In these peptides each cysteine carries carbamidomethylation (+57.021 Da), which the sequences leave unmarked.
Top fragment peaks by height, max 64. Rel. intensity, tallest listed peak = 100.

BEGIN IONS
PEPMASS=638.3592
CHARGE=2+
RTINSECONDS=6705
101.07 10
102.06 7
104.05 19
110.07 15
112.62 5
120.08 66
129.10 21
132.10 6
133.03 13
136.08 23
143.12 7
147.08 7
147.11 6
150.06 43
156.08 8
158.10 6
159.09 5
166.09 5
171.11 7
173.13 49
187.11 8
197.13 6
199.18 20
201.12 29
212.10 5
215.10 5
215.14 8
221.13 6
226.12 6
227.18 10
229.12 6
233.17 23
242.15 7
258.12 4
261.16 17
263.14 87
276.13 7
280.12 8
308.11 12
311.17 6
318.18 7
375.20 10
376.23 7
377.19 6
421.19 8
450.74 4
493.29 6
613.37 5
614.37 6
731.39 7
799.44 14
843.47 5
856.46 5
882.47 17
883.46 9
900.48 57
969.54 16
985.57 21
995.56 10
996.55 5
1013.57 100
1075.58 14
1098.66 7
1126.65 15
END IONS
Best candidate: TVLDRVDTIIM
ID confidence: 99%
Competing matches: none found
Calculated mass: 1274.6904 Da | Precursor mass error: +10.5 ppm | Matched intensity: 59% | Backbone bonds with an ion: 5 of 10 | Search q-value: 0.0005 | Organism: Nematostella vectensis | Neutral mass: 1274.704 Da | Termini: one end was not made by the enzyme | Residues the ladder does not order: T1-V2, L3-D7
Peak identities: 150.06 [y(1)], 263.14 [y(2)], 376.23 [y(3)], 1075.58 [y(9)], 201.12 [b(2)], 799.44 [b(7)], 900.48 [b(8)], 450.74 [b(8)++], 1013.57 [b(9)], 1126.65 [b(10)], 882.47 [b(8)-H2O], 883.46 [b(8)-NH3], 995.56 [b(9)-H2O], 996.55 [b(9)-NH3], 173.13 [a(2)], 985.57 [a(9)], 1098.66 [a(10)], 187.11 [internal VD-CO], 197.13 [internal TI-H2O], 199.18 [internal II-CO], 215.10 [internal VD], 215.14 [internal TI], 227.18 [internal II], 229.12 [internal LD], 104.05 [imm(M)]

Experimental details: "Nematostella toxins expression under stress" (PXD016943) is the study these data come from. Organism of origin: Nematostella vectensis. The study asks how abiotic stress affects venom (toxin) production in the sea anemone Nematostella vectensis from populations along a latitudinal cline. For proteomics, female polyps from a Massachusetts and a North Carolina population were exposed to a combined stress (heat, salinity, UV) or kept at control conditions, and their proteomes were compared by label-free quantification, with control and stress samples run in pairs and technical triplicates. Sample conditions: material: whole polyps (3 females pooled); strain: North Carolina population; treatment: control (20 °C, normal conditions). Digestion protease: trypsin. MS/MS on Q Exactive, fragmentation by HCD.